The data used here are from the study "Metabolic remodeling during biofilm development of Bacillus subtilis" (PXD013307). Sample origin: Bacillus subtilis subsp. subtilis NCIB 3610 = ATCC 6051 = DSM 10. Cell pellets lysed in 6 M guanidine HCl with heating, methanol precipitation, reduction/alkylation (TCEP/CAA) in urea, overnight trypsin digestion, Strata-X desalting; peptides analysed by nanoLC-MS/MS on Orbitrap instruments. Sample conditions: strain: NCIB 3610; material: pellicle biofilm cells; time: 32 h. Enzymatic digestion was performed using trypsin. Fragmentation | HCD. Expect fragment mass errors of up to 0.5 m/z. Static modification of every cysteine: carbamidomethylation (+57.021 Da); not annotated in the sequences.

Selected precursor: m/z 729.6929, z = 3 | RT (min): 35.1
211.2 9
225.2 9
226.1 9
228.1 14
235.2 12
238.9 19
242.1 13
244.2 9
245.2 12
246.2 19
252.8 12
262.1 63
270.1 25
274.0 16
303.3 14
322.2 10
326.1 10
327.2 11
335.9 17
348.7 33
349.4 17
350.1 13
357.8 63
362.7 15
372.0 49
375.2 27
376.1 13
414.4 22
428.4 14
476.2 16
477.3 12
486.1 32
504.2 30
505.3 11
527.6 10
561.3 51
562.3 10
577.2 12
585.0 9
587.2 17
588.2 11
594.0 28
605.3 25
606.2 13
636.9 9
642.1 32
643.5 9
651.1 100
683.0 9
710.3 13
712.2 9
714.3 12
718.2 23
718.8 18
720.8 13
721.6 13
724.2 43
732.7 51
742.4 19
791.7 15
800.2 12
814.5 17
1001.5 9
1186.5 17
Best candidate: RLPHTHLDTDNYYWLDK, probability 0.99
Chemical formula: C100H143N27O29
Calculated monoisotopic mass: 2186.0545 Da
Intensity explained: 58%
Backbone bonds with an ion: 12 of 16
Source protein: Uncharacterized protein YqaC (yqaC, P45900)
Residues: 25-41
Neutral mass: 2186.057 Da
Annotation: 651.1 b11^2 | 262.1 y2 | 357.8 b9^3 | 561.3 y4 | 732.7 b12^2 | 372.0 b6^2 | 724.2 y5 | 486.1 b8^2 | 504.2 b4 | 594.0 b10^2 | 375.2 y3 | 270.1 b2 | 605.3 b5 | 742.4 b6 | 1186.5 b10 | 362.7 y5^2 or b6-H2O^2 | 791.7 y12^2 | 303.3 b5^2 | 350.1 b3-NH3 | 242.1 a2 | 606.2 b5 13C | 252.8 b4^2 | 577.2 a5 | 505.3 b4 13C | 562.3 y4 13C | 1001.5 y7